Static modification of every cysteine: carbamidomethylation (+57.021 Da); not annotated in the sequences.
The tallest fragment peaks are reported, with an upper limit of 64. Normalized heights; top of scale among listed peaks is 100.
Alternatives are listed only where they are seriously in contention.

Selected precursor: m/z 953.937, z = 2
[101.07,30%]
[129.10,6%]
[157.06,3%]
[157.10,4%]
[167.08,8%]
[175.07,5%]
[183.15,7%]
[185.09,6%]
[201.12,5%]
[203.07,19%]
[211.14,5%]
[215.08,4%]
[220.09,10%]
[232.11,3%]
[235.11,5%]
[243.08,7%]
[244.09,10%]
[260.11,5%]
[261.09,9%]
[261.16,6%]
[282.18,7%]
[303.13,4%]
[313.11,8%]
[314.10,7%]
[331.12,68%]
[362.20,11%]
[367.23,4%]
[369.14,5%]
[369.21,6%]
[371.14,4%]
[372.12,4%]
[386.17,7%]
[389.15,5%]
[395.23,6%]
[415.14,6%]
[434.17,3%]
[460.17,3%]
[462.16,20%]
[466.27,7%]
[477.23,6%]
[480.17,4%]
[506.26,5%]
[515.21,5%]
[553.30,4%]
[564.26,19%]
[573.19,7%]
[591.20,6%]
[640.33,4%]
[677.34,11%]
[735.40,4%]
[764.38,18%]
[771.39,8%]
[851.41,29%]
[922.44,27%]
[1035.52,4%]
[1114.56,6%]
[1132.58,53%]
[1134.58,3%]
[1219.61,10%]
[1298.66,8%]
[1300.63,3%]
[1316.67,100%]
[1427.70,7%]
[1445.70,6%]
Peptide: SDQMEPSPLASSLSDTNK
Certainty: firm
Other candidates: none in contention
Mods: none | Calculated monoisotopic mass: 1905.8626 Da | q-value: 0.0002 | Measured neutral mass: 1905.859 Da | Stretches of unproven order: S1-D2, N17-K18
Fragment ions: 261.16 = y2+, 362.20 = y3+, 477.23 = y4+, 564.26 = y5+, 677.34 = y6+, 764.38 = y7+, 851.41 = y8+, 922.44 = y9+, 1035.52 = y10+, 1132.58 = y11+, 1219.61 = y12+, 1316.67 = y13+, 1445.70 = y14+, 203.07 = b2+, 331.12 = b3+, 462.16 = b4+, 591.20 = b5+, 129.10 = y1-H2O+, 1114.56 = y11-H2O+, 1298.66 = y13-H2O+, 1427.70 = y14-H2O+, 313.11 = b3-H2O+, 314.10 = b3-NH3+, 175.07 = a2+, 303.13 = a3+, 434.17 = a4+, 157.10 = PS-CO internal, 167.08 = PS-H2O internal, 183.15 = PL-CO internal, 185.09 = PS internal, 201.12 = SL internal, 211.14 = PL internal, 232.11 = QM-CO internal, 243.08 = ME-H2O internal, 244.09 = DQ internal, 260.11 = QM internal, 261.09 = ME internal, 282.18 = PLA internal, 369.21 = SPLA internal, 371.14 = QME-H2O internal, 389.15 = QME internal, 395.23 = PSPL internal, 466.27 = PSPLA internal, 553.30 = PSPLAS internal, 101.07 = immonium Q

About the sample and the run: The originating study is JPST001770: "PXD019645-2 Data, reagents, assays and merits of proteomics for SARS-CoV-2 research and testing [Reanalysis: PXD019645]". Proteins were digested with trypsin. Spectra from Orbitrap Fusion Lumos.